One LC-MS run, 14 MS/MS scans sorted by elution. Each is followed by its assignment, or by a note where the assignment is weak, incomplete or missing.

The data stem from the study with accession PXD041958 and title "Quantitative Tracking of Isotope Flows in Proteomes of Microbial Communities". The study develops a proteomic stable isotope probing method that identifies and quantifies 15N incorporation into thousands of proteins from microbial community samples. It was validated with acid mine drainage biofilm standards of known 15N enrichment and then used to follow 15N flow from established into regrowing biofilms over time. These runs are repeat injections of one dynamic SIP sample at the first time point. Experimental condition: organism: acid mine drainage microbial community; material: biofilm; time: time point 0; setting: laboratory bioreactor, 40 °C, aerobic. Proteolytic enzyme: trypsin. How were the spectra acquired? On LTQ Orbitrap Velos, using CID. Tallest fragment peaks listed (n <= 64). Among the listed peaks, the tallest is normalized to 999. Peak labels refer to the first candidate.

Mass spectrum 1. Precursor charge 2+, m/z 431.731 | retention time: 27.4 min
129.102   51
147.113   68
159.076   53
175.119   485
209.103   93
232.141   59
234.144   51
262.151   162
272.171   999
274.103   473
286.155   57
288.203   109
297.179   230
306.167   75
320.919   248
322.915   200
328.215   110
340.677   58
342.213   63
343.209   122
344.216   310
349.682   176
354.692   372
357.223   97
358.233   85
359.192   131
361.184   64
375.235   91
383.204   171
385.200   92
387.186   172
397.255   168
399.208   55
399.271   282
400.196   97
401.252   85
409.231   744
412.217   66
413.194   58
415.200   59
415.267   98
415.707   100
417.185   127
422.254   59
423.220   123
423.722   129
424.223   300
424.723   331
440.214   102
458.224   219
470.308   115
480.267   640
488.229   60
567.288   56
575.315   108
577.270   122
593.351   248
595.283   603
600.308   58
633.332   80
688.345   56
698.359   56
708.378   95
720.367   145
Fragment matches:
y1 +R	175.119
y2 +L	288.203
y3 +S	375.235
y5 +AE	575.315
b4	488.229
b6 +SL	688.345
y3-H2O	357.223
p-NH3++	423.220
p-NH3++ 13C	423.722
Plausible peptides:
- RMAESLR	more likely than not, 70%
- SPRM(+15.99)SLR	less likely, 5%

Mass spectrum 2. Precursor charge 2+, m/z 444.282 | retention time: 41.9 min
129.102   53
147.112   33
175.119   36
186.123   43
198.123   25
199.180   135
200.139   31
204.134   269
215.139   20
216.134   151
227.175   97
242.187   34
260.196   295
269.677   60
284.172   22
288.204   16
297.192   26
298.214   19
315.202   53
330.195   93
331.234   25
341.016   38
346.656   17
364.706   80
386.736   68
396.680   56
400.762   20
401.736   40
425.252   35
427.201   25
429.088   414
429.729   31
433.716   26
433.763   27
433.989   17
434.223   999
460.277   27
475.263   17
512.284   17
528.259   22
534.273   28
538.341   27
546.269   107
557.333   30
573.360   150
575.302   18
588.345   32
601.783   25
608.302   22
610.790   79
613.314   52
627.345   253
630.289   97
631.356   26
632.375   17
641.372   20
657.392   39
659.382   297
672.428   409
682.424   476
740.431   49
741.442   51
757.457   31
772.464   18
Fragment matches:
y1 +K	147.112
y3 +IA	331.234
y4 +E	460.277
y5 +L	573.360
y6 +V	672.428
y7++ +K	400.762
b2 +SK	216.134
b3 +V	315.202
b5 +LE	557.333
b7 +IA	741.442
y1-H2O	129.102
y2-H2O	200.139
b2-H2O	198.123
b3-H2O	297.192
Plausible peptides:
- SKVLEIAK	highly likely, 95%
Molecular formula: C40H74N10O12

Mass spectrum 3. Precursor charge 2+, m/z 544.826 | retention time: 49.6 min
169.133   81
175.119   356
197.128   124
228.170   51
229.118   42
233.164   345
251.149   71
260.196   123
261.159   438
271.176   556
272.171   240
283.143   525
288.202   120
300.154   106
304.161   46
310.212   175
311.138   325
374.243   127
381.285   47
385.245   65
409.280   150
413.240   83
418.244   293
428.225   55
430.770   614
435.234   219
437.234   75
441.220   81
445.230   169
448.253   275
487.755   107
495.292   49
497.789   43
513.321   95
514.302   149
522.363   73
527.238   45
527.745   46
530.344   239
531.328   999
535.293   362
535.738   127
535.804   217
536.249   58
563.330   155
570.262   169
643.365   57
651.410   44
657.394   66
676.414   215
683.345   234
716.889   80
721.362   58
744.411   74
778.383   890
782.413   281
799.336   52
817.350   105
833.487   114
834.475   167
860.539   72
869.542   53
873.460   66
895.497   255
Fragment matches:
y1 +R	175.119
y3 +PY	435.234
y4 +K	563.330
y5 +I	676.414
y7 +AI	860.539
y7++	430.770
y8++ +E	495.292
b2 +VE	229.118
b3 +A	300.154
b4 +I	413.240
a4	385.245
Plausible peptides:
- VEAIIKPYR	highly likely, 90%
Molecular formula: C51H85N13O13

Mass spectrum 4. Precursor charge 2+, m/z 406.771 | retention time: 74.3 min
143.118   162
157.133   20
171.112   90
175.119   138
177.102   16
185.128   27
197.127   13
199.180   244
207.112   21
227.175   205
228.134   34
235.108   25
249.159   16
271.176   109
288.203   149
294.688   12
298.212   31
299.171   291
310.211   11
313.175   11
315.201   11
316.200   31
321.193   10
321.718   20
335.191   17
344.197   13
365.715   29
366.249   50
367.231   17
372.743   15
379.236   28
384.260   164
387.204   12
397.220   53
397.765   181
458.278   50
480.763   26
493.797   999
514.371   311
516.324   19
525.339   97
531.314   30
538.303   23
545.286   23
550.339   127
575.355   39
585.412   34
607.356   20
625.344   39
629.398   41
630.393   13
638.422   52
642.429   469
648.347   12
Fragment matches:
y1 +R	175.119
y2 +L	288.203
y4 +IL	514.371
y5 +A	585.412
y6 +G	642.429
y6++	321.718
b2 +GL	171.112
b3 +G	228.134
b4 +A	299.171
b6 +IL	525.339
b7 +L	638.422
y2-NH3	271.176
y3-NH3	384.260
a2	143.118
p-H2O++	397.765
int(AI-CO)	157.133
int(AI)	185.128
int(IL-CO)	199.180
int(IL)	227.175
int(AIL)	298.212
Plausible peptides:
- GLGAILLR	more likely than not, 65%

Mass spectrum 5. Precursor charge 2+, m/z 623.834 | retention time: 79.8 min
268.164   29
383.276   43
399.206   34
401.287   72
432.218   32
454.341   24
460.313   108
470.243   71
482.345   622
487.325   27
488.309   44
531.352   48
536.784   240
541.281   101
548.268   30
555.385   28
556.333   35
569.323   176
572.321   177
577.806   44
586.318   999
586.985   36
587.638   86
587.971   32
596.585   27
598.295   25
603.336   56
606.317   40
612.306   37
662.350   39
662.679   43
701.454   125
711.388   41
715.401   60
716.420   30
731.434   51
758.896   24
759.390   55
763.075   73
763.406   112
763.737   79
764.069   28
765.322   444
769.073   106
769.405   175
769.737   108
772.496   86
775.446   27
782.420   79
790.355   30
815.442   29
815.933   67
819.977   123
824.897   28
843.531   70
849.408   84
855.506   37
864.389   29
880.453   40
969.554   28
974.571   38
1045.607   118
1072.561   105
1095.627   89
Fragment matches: -
Plausible peptides: unknown

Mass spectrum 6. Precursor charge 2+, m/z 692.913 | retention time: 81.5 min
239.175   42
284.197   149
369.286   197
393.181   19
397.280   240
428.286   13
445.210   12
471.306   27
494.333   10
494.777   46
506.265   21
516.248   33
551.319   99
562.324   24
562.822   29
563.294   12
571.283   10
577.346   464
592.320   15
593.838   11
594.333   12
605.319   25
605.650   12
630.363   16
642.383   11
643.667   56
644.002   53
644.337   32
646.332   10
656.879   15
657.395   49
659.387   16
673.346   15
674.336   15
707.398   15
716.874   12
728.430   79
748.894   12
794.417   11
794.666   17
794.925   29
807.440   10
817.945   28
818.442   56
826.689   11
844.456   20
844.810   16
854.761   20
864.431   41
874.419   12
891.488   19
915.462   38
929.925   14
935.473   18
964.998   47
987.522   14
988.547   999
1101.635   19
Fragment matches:
y7	728.430
y8 +Y	891.488
y9 +P	988.547
y9++	494.777
y10 +I	1101.635
y10++	551.319
b3 +LGI	284.197
b4 +I	397.280
b5 +P	494.333
b6 +Y	657.395
a4	369.286
int(PYPGT)	516.248
Plausible peptides:
- LGIIPYPGTLNVK	more likely than not, 80%

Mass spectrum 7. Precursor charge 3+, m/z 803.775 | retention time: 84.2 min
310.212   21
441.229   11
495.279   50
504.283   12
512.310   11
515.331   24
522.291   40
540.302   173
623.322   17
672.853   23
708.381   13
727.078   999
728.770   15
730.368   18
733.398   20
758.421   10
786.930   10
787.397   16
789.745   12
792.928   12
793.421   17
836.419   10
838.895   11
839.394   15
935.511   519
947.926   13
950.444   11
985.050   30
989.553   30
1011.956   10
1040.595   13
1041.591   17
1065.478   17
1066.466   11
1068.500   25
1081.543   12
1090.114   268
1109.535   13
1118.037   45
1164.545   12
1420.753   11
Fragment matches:
y6	708.381
y9 +PLA	989.553
y9++	495.279
y15++	786.930
y18++ +PLS	935.511
y19++ +V	985.050
y20++ +L	1041.591
y21++ +P	1090.114
y21+++	727.078
b4	441.229
b5 +V	540.302
b14	1420.753
b5-H2O	522.291
a5	512.310
int(PLV)	310.212
Plausible peptides:
- TEPLVPLSLNAEGVPLAPEAVHR	highly likely, 90%
Molecular formula: C108H177N29O33

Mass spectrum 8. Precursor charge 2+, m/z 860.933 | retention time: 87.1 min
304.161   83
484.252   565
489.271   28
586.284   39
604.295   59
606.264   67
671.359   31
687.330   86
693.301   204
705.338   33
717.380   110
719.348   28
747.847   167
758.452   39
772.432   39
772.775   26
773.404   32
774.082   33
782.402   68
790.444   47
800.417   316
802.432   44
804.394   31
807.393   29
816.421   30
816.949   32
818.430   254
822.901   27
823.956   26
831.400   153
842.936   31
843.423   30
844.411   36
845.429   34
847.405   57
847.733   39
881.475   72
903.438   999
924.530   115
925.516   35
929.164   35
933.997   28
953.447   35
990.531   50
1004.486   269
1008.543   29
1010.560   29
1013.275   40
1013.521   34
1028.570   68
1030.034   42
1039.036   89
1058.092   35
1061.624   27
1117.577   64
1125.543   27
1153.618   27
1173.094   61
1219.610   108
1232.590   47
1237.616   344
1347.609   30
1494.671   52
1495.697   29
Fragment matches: -
Plausible peptides: not identified

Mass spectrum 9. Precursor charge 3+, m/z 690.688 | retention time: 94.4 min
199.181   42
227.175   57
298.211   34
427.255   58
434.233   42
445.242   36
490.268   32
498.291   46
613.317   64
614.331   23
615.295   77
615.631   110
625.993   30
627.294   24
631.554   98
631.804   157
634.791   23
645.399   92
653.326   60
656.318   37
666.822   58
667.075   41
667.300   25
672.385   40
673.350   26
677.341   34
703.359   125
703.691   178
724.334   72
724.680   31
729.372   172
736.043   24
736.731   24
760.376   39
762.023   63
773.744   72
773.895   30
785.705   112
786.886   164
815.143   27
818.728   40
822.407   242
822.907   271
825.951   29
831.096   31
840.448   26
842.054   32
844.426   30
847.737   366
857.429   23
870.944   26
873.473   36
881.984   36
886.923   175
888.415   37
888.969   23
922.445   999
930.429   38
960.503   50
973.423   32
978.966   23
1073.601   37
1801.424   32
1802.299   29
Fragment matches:
y13++	729.372
y14++ +D	786.886
y15++ +A	822.407
y16++ +E	886.923
y17++ +A	922.445
y17+++	615.295
b2 +LL	227.175
b3 +A	298.211
b4 +E	427.255
b5 +A	498.291
b6 +D	613.317
b15-H2O++	773.895
a2	199.181
int(LPAY)	445.242
y17+++ 13C	615.631
y15++ 13C	822.907
Plausible peptides:
- LLAEADPSAIVMHCLPAYR	highly likely, 90%
Molecular formula: C92H148N24O26S2

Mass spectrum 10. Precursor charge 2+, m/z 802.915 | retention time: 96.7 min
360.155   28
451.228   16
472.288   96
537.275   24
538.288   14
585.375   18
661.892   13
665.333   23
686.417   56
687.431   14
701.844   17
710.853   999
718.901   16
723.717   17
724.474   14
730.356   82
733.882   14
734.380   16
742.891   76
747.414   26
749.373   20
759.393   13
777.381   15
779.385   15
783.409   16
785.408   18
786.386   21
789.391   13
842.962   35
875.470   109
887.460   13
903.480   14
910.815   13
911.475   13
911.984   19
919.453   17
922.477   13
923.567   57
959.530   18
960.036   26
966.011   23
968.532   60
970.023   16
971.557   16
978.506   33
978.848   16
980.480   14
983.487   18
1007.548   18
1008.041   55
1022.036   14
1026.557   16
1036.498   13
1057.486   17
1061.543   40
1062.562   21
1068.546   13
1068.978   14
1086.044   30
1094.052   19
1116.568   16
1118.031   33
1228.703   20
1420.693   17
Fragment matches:
y5	537.275
y7 +GA	665.333
y9 +PI	875.470
y10 +W	1061.543
y13 +PFD	1420.693
y13++	710.853
b6	730.356
b10	1068.546
y13-H2O++	701.844
b8-H2O	922.477
int(PFD)	360.155
Plausible peptides:
- AIPFDWPIGAGSAFR	more likely than not, 70%

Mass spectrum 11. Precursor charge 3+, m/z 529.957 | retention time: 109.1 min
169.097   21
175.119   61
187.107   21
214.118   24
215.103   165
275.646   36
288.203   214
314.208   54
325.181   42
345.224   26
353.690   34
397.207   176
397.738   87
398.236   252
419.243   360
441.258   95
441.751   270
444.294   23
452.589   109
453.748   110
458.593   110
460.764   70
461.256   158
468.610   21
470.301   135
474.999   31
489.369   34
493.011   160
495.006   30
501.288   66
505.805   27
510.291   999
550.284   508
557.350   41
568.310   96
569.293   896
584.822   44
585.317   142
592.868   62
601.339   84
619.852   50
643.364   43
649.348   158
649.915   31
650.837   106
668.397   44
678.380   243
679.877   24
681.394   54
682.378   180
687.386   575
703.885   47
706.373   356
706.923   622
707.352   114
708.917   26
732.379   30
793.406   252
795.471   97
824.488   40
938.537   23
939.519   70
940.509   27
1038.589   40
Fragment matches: -
Plausible peptides: no reliable match

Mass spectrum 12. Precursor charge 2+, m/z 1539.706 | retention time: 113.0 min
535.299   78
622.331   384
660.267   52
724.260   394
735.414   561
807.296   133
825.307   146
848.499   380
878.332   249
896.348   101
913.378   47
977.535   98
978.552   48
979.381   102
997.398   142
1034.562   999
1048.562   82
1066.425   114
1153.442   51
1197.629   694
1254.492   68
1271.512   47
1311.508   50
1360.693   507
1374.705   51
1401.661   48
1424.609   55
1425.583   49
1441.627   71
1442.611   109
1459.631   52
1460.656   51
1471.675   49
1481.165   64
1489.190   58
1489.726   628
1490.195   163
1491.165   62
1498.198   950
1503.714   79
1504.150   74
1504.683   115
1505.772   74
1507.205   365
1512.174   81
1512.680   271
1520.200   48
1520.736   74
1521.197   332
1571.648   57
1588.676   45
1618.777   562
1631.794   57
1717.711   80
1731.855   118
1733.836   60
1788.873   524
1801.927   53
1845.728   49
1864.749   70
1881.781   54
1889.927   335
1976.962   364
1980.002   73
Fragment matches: -
Plausible peptides: none found

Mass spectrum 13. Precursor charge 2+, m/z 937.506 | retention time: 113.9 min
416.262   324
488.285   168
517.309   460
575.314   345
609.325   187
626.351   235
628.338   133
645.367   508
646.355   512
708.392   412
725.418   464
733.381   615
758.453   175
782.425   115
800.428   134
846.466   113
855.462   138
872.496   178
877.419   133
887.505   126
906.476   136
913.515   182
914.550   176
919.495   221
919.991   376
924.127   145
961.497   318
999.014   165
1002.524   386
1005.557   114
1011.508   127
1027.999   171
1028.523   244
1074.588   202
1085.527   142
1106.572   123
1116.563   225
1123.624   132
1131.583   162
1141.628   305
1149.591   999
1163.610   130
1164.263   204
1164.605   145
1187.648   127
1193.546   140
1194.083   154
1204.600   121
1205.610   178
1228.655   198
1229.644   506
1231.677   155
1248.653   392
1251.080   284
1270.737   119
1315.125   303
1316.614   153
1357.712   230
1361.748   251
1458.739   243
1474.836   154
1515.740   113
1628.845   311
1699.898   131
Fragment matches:
y4	416.262
y5 +T	517.309
y6 +Q	645.367
y7 +I	758.453
y8 +E	887.505
y9 +D	1002.524
y10 +F	1149.591
y11 +V	1248.653
y12 +L	1361.748
y13 +L	1474.836
b6	626.351
b7 +V	725.418
b8 +F	872.496
b10 +DE	1116.563
b11 +I	1229.644
b12 +Q	1357.712
b13 +T	1458.739
b15 +GI	1628.845
b16 +A	1699.898
y6-NH3	628.338
y10-H2O	1131.583
b6-NH3	609.325
b7-NH3	708.392
b8-NH3	855.462
Plausible peptides:
- DNGILLVFDEIQTGIAR	almost certain, 99%
Molecular formula: C83H136N22O27

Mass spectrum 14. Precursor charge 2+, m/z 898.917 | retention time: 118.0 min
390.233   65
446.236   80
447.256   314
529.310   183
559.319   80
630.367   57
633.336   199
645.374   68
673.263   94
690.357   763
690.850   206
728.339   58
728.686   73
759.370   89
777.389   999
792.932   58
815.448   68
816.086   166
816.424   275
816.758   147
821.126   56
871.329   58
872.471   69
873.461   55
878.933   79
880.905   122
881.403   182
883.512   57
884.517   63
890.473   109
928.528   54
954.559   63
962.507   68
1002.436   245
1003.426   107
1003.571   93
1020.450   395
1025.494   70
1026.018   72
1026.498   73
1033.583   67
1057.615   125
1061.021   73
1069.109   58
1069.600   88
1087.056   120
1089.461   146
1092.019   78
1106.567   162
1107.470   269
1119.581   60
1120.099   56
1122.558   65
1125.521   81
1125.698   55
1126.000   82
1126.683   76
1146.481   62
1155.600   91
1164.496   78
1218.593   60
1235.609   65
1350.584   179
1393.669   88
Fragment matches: -
Plausible peptides: no peptide assigned